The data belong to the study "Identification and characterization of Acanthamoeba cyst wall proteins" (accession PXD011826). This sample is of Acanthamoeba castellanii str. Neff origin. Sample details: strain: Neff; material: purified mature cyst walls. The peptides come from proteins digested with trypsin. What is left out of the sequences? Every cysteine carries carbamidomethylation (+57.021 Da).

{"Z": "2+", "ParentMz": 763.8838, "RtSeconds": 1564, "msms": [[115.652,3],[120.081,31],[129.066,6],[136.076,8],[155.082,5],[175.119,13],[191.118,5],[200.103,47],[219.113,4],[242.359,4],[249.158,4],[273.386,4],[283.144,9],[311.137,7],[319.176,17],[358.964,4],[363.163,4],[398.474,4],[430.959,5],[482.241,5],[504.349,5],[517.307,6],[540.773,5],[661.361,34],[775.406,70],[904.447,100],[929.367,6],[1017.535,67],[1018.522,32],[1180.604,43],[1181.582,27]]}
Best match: GAAFYLENGSGTIAR, 0.99
Chemical formula: C67H103N19O22
Calculated monoisotopic mass: 1525.7525 Da
Share of listed intensity explained: 77%
Bond coverage: 9 of 14
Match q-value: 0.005
Source protein: Polymorphic outer membrane protein (ACA1_068630, L8HCK8)
Protein positions: 159-173
Protein's organism: Acanthamoeba castellanii
Precursor neutral mass: 1525.753 Da
Fragment annotation: immonium F (120.081), b2+ (129.066), immonium Y (136.076), y1+ (175.119), internal AF-CO (191.118), b3+ (200.103), internal AF (219.113), internal FY-CO (283.144), internal FY (311.137), y5+ (517.307), y7+ (661.361), y8+ (775.406), y9+ (904.447), y10+ (1017.535), y11+ (1180.604)